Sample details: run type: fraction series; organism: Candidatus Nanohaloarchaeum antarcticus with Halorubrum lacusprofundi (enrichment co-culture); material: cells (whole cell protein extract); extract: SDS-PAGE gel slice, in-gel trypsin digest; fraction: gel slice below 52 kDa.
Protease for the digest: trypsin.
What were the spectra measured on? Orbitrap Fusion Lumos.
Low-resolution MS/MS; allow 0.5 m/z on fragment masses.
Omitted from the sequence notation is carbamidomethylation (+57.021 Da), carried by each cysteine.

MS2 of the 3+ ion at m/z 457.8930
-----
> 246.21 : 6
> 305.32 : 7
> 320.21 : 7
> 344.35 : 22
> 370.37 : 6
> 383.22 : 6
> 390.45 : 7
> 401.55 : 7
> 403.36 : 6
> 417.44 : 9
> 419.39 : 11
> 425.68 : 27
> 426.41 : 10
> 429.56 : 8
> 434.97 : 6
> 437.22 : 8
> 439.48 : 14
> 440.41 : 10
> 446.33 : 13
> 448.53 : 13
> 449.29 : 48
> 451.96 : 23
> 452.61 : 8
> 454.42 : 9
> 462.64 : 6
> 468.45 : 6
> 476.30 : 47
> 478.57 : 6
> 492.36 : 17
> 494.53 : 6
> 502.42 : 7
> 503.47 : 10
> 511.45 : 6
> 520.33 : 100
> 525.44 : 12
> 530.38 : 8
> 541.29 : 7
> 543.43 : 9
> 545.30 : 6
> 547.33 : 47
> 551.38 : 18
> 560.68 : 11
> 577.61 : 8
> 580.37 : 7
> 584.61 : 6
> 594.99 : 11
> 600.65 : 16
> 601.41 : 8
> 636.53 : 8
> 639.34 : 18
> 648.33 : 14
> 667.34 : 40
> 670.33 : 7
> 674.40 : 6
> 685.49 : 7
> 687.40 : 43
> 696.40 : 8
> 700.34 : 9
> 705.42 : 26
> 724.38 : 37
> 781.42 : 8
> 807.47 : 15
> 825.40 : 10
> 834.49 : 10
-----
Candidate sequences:
  RYEAFGTAGNASK [0.99]
PTMs: none | Formula: C59H90N18O20 | Calculated monoisotopic mass: 1370.6579 Da | Precursor error: -0.5 ppm | Explained intensity: 53% | Bonds covered: 9 of 12 | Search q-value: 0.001
Assignments: 305.32: y(3)+, 419.39: y(4)+, 476.30: y(5)+, 547.33: y(6)+, 648.33: y(7)+, 705.42: y(8)+, 320.21: b(2)+, 449.29: b(3)+, 520.33: b(4)+, 667.34: b(5)+, 724.38: b(6)+, 825.40: b(7)+, 344.35: y(8)-H2O++, 834.49: y(9)-H2O+, 807.47: b(7)-H2O+, 525.44: b(10)-H2O++, 639.34: a(5)+, 451.96: precursor-H2O+++